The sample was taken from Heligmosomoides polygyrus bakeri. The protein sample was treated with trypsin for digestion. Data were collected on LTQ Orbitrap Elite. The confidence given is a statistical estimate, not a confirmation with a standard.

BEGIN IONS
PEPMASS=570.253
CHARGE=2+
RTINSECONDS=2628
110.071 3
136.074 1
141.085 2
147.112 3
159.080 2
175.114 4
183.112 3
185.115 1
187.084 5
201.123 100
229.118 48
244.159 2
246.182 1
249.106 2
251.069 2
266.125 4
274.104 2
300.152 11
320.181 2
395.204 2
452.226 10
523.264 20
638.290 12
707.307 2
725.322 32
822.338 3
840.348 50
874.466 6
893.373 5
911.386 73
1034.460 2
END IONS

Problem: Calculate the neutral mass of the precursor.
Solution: Take the m/z, subtract 1.00728, multiply what remains by 2, and you get 1138.491 Da.

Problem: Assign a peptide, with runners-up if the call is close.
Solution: DLADSDAGGYR
Match probability: 0.99

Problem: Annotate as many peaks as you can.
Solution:
imm Y: 136.074
a(2)+: 201.123
b(2)+: 229.118
int ADS: 274.104
b(3)+: 300.152
y(3)+: 395.204
y(4)+: 452.226
y(5)+: 523.264
y(6)+: 638.290
y(7)-H2O+: 707.307
y(7)+: 725.322
y(8)-H2O+: 822.338
y(8)+: 840.348
y(9)-H2O+: 893.373
y(9)+: 911.386

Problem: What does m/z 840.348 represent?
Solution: It is y(8)+ at m/z 840.348: the last 8 residues (DSDAGGYR), charge 1+.

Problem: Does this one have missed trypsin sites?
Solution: Missed cleavages: none.